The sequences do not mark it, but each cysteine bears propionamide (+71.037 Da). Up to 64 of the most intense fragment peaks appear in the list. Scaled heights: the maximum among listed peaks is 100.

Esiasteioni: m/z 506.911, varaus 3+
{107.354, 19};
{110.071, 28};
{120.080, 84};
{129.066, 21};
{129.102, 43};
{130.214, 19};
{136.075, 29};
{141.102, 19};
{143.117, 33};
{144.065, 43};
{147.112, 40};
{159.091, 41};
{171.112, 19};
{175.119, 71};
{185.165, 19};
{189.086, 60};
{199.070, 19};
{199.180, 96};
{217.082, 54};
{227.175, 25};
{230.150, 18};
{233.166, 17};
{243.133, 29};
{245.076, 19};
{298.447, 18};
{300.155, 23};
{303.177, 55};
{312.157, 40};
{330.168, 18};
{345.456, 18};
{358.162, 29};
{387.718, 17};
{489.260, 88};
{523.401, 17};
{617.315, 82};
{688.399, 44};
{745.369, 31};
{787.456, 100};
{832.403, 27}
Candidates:
1) DTIEDLSQQWQR | 0.99
Share of listed intensity explained: 42%; Cleavages seen: 8 of 11; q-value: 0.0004; Protein: Threonine synthase-like 2 (THNSL2, A0AAA9S0R8); Protein's organism: Bos taurus; Observed mass: 1517.711 Da
Peak identities: 175.119 (y1 +R); 303.177 (y2 +Q); 489.260 (y3 +W); 617.315 (y4 +Q); 745.369 (y5 +Q); 832.403 (y6 +S); 217.082 (b2 +DT); 330.168 (b3 +I); 199.070 (b2-H2O); 312.157 (b3-H2O); 189.086 (a2); 358.162 (IED internal); 159.091 (imm. W)

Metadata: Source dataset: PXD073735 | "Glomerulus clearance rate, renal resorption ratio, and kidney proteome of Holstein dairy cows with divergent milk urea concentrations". Source organism: Bos taurus. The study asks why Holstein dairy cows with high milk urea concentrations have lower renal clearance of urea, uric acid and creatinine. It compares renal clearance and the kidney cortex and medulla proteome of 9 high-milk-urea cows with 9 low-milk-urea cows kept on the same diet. Sample details: strain: German Holstein; material: kidney cortex and medulla; medium: total mixed ration, 15% crude protein. Enzyme: trypsin. Which instrument? Q Exactive HF.